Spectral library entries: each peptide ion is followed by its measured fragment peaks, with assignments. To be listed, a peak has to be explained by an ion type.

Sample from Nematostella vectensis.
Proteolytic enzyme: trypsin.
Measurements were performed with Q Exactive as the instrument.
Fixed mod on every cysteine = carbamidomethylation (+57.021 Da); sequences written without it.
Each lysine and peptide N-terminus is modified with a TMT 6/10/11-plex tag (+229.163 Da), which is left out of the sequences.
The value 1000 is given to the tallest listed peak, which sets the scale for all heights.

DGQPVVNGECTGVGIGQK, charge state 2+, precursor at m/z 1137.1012
- 530.275/1000 b3
- 230.169/935 cleaved tag
- 345.196/680 b1
- 561.353/629 y3
- 731.459/596 y5
- 376.274/512 y1
- 726.395/483 b5
- 502.280/459 a3
- 698.400/260 a5
- 825.462/255 b6
- 402.217/241 b2
- 887.546/228 y7
- 939.506/185 b7
- 627.328/172 b4
- 1448.728/158 y12
- 1334.688/152 y11
- 504.332/131 y2
- 197.128/114 int PV
- 830.527/113 y6
- 988.598/108 y8
- 1148.625/107 y9
- 674.438/106 y4
- 797.469/98 a6
- 1125.568/97 b9
- 101.071/89 immonium Q
- 169.133/79 int PV-CO
- 1547.796/73 y13
- 186.087/54 int GQ
- 1431.713/53 y12-NH3
ID confidence: near certain

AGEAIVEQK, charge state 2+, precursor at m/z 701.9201
- 230.170/1000 cleaved tag
- 671.391/328 b5
- 376.275/322 y1
- 558.307/268 b4
- 487.270/261 b3
- 504.333/243 y2
- 633.375/216 y3
- 770.459/215 b6
- 732.443/211 y4
- 899.500/169 b7
- 301.206/148 b1
- 273.212/139 a1
- 1102.630/121 y8
- 916.566/119 y6
- 845.527/106 y5
- 643.395/85 a5
- 1027.561/82 b8
- 459.276/77 a3
- 358.228/56 b2
- 530.313/47 a4
- 742.465/29 a6
- 615.365/26 y3-H2O
- 487.305/23 y2-NH3
- 871.506/23 a7
- 101.071/21 immonium Q
ID confidence: near certain

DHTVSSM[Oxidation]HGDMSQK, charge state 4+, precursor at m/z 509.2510
- 482.255/1000 b2
- 110.071/930 immonium H
- 454.260/753 a2
- 376.275/647 y1
- 565.292/632 b3-H2O
- 583.302/530 b3
- 591.365/469 y3
- 504.333/343 y2
- 230.170/334 cleaved tag
- 345.196/333 b1
- 894.452/277 y6
- 173.128/270 int TV-CO
- 1248.577/261 b10-CH4SO
- 1294.566/261 b10-H2O
- 1312.577/256 b10
- 1031.513/244 y7
- 487.306/203 y2-NH3
- 555.308/191 a3
- 722.405/184 y4
- 104.053/172 immonium M
- 1288.612/166 y10-CH4SO
- 820.412/136 y5-NH3
- 310.114/124 int HGD
- 837.430/121 y5
- 654.376/115 a4
- 101.071/112 immonium Q
- 664.359/111 b4-H2O
- 751.393/102 b5-H2O
- 682.371/95 b4
- 574.337/94 y3-NH3
- 769.402/77 b5
- 1352.610/74 y10
- 464.245/72 b2-H2O
- 195.087/65 int HG
- 486.325/61 y2-H2O
- 939.472/50 b7-CH4SO
- 985.460/45 b7-H2O
- 201.123/45 int TV
- 856.433/44 b6
ID confidence: near certain

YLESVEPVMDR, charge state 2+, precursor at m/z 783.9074
- 230.169/1000 cleaved tag
- 175.118/823 y1
- 393.232/248 b1
- 617.305/196 y5
- 136.075/159 immonium Y
- 102.055/140 immonium E
- 950.499/139 b6
- 365.237/138 a1
- 722.391/114 b4
- 104.053/113 immonium M
- 821.457/111 b5
- 635.356/99 b3
- 112.087/93 immonium R-NH3
- 932.444/86 y8
- 506.316/82 b2
- 1174.565/77 y10
- 775.398/72 precursor-NH3²⁺
- 290.145/65 y2
- 157.108/64 y1-H2O
ID confidence: near certain

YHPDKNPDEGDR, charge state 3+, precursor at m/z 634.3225
- 175.119/1000 y1
- 230.170/729 cleaved tag
- 476.209/722 y4
- 1371.667/660 y10
- 1159.588/552 y8
- 1425.749/534 b8
- 393.233/512 b1
- 530.292/502 b2
- 110.071/307 immonium H
- 1726.832/288 b11
- 742.370/267 b4
- 347.166/250 y3
- 1213.670/220 b6
- 365.238/220 a1
- 502.297/214 a2
- 1508.726/197 y11
- 688.288/163 y6
- 896.466/158 int PDKNPD
- 684.385/124 int PDKN
- 112.087/121 immonium R-NH3
- 158.092/106 y1-NH3
- 1274.612/68 y9
- 1554.796/66 b9
- 1099.627/62 b5
- 1185.673/61 a6
- 458.199/61 y4-H2O
- 802.329/54 y7
- 655.866/51 b7²⁺
- 1490.712/40 y11-H2O
- 1526.795/39 a9
- 472.308/36 int KN
- 273.119/34 y2-NH3
- 157.108/31 y1-H2O
ID confidence: near certain